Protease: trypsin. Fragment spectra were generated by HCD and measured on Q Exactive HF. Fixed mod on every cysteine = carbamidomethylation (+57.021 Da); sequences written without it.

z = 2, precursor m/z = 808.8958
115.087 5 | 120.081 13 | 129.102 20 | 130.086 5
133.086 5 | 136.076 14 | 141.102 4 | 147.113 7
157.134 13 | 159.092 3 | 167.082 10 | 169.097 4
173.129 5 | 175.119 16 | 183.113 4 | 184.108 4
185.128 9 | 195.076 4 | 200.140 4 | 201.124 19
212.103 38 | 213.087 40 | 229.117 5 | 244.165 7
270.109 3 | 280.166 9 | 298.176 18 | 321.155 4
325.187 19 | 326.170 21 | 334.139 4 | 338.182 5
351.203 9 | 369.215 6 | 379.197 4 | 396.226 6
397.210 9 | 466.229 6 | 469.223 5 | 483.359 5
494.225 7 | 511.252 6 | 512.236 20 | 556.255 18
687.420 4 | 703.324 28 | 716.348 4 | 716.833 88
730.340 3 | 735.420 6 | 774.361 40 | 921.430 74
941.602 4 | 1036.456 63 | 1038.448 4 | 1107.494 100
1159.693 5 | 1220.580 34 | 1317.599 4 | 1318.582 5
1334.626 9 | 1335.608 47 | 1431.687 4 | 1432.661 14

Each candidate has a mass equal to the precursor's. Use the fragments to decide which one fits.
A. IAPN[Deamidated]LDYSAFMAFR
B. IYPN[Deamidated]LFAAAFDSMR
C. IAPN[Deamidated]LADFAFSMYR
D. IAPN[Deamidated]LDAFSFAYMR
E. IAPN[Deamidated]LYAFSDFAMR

C
How many b and y ions match? 8 for A, 1 for B, 15 for C, 11 for D and 8 for E.

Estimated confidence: very high, 98%
Peaks accounted for: 175.119 -> y1, 338.182 -> y2, 469.223 -> y3, 556.255 -> y4, 703.324 -> y5, 774.361 -> y6, 921.430 -> y7, 1036.456 -> y8, 1107.494 -> y9, 1220.580 -> y10, 1335.608 -> y11, 1432.661 -> y12, 716.833 -> y12++, 185.128 -> b2, 397.210 -> b4, 321.155 -> y2-NH3, 1317.599 -> y11-H2O, 1318.582 -> y11-NH3, 379.197 -> b4-H2O, 157.134 -> a2, 369.215 -> a4, 141.102 -> internal AP-CO, 169.097 -> internal AP, 201.124 -> internal N[Deamidated]L-CO, 213.087 -> internal PN[Deamidated], 229.117 -> internal N[Deamidated]L, 326.170 -> internal PN[Deamidated]L, 334.139 -> internal ADF, 512.236 -> internal PN[Deamidated]LAD, 120.081 -> imm F, 136.076 -> imm Y